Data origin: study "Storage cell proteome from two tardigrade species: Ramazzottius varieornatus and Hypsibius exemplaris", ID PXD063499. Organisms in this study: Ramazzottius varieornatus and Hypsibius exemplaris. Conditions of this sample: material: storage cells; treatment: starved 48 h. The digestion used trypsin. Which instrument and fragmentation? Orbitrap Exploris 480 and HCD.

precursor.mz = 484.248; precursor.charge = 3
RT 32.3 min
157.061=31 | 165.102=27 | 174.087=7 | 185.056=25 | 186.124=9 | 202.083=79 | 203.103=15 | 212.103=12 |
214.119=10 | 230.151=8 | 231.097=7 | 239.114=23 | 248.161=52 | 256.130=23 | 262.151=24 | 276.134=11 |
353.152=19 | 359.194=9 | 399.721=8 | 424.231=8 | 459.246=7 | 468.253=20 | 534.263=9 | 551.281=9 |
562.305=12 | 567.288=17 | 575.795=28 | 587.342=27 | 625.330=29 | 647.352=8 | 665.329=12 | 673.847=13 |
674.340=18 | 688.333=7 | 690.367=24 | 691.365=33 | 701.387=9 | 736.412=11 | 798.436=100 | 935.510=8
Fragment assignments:
| m/z | ion |
|---|---|
| 248.161 | y(2) |
| 587.342 | y(5) |
| 701.387 | y(6) |
| 798.436 | y(7) |
| 399.721 | y(7)(2+) |
| 468.253 | y(8)(2+) |
| 575.795 | y(10)(2+) |
| 625.330 | y(11)(2+) |
| 202.083 | b(2) |
| 230.151 | y(2)-H2O |
| 359.194 | y(3)-H2O |
| 459.246 | y(8)-H2O(2+) |
| 567.288 | y(10)-NH3(2+) |
| 673.847 | y(12)-NH3(2+) |
| 185.056 | b(2)-NH3 |
| 174.087 | a(2) |
| 186.124 | NV-CO internal |
| 203.103 | ET-CO internal |
| 212.103 | PN internal |
| 214.119 | NV internal |
| 231.097 | ET internal |
| 239.114 | TH internal |
| 551.281 | PNPLE internal |
Interpretation: SNVNTHPNPLETK, near certain, 99%
Modifications: none
Molecular formula: C61H99N19O22
Calculated monoisotopic mass: 1449.7212 Da
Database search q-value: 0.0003
Source protein: Sodium/potassium-transporting ATPase subunit alpha (RvY_01321-1, A0A1D1UGT0)
Organism: Ramazzottius varieornatus